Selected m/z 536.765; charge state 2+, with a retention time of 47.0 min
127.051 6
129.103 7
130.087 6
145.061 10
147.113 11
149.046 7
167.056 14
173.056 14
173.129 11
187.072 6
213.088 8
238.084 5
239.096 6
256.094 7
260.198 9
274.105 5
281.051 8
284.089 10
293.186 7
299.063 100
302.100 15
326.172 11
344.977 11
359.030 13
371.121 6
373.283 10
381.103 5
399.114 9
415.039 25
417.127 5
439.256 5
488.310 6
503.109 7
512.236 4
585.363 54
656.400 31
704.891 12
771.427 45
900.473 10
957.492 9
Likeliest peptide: N(deam)GEDAPDLLK [99%]
Modifications: deamidation on N1
Monoisotopic mass: 1071.5084 Da
Matched intensity: 55%
Taxon: Homo sapiens
Residues the ladder does not order: none
What each peak is: [(147.113, "y1"), (260.198, "y2"), (373.283, "y3"), (488.310, "y4"), (585.363, "y5"), (293.186, "y5++"), (656.400, "y6"), (771.427, "y7"), (900.473, "y8"), (957.492, "y9"), (173.056, "b2"), (302.100, "b3"), (417.127, "b4"), (129.103, "y1-H2O"), (130.087, "y1-NH3"), (284.089, "b3-H2O"), (399.114, "b4-H2O"), (145.061, "a2"), (274.105, "a3"), (187.072, "internal-GE"), (213.088, "internal-PD"), (326.172, "internal-PDL"), (439.256, "internal-PDLL")]

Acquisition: The sample under study is from Homo sapiens. Digestion: trypsin. Fragmentation | HCD.